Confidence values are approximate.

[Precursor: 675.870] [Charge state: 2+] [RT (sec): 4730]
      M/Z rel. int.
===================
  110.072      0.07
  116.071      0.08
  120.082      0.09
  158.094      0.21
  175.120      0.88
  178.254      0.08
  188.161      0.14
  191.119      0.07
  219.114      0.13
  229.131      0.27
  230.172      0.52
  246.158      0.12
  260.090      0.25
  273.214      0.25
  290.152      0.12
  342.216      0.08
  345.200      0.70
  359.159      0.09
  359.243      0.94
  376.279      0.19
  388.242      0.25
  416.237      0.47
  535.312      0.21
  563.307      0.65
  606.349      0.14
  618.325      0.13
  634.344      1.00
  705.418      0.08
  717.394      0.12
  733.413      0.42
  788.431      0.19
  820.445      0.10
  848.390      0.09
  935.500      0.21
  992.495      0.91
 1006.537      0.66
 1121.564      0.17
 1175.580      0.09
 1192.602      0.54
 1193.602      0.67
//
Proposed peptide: [TMT6plex]-DAFAVSGDIAR
Estimated probability: 99%
Theoretical neutral mass: 1349.7142 Da
Matched intensity: 81%
Backbone bonds with an ion: 9 of 10
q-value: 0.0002
Species: Desulfitobacterium hafniense
Order not shown by the fragments: G7-D8
Fragment matches: 175.12 y1 +R | 246.16 y2 +A | 359.24 y3 +I | 618.33 y6 +SGD | 717.39 y7 +V | 788.43 y8 +A | 935.50 y9 +F | 1006.54 y10 +A | 345.20 b1 +[TMT6plex]-D | 416.24 b2 +A | 563.31 b3 +F | 634.34 b4 +A | 733.41 b5 +V | 820.45 b6 +S | 992.50 b8 +GD | 158.09 y1-NH3 | 229.13 y2-NH3 | 342.22 y3-NH3 | 388.24 a2 | 535.31 a3 | 606.35 a4 | 705.42 a5 | 191.12 internal-AF-CO | 219.11 internal-AF | 260.09 internal-SGD | 290.15 internal-AFA | 359.16 internal-VSGD | 120.08 Imm-F | 230.17 intact tag

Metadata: Derived from Desulfitobacterium hafniense DCB-2. Experimental condition: strain: DCB-2; material: cells; extract: OFF-Gel peptide fraction; fraction: 01. Cleaved with trypsin. Instrument: Orbitrap Fusion Lumos (fragmentation by HCD).